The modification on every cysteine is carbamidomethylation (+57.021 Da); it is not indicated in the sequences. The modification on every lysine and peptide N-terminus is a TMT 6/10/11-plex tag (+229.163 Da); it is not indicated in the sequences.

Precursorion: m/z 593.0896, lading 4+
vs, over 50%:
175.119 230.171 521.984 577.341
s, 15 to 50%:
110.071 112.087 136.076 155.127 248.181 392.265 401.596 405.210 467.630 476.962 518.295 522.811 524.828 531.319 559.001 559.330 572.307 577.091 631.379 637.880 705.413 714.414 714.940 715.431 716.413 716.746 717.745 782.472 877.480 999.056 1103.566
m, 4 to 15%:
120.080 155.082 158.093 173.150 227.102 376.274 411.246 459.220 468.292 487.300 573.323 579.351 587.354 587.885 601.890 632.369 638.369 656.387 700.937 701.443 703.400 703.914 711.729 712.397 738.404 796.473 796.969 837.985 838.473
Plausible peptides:
- KEKEPEYM(ox)LLTER - 99%
Elemental formula: C97[13C]12H180N21[15N]3O31S | Explained intensity: 46% | Bonds covered: 7 of 12 | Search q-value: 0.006 | Precursor neutral mass: 2368.329 Da | Order not fixed by the main ion series: K1-E4, P5-E6, T11-E12
Fragment matches: 230.171 whole tag, 175.119 y1, 577.341 prec-CH4SO^4+ isotope, 476.962 b6^3+, 136.076 Imm-Y, 401.596 b4^3+, 577.091 prec-CH4SO^4+, 631.379 y5, 531.319 b7^3+, 518.295 y4, 714.414 y6-CH4SO, 405.210 y3, 714.940 b6^2+, 877.480 y7-CH4SO, 112.087 Imm-R-NH3, 158.093 y1-NH3, 796.969 b7^2+ isotope, 796.473 b7^2+, 601.890 b4^2+

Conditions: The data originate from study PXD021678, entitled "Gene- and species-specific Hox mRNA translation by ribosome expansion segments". The sample analysed here came from Mus musculus. The study asks how a stem-loop in the 5' UTR of mouse Hoxa9 mRNA recruits ribosomes through rRNA expansion segment ES9S. RNA-protein complexes were pulled down with 4xS1m-aptamer fusion RNAs (Hoxa9 elements P3 and P4 in C3H/10T1/2 cell lysate; Hoxa9 IRES180 and an unrelated viral IRES in E11.5 embryo lysate) against an aptamer-only control, and quantified by TMT 6plex. Protein cleavage by trypsin. The fragmentation method was HCD, and the measurements were made on LTQ Orbitrap Elite.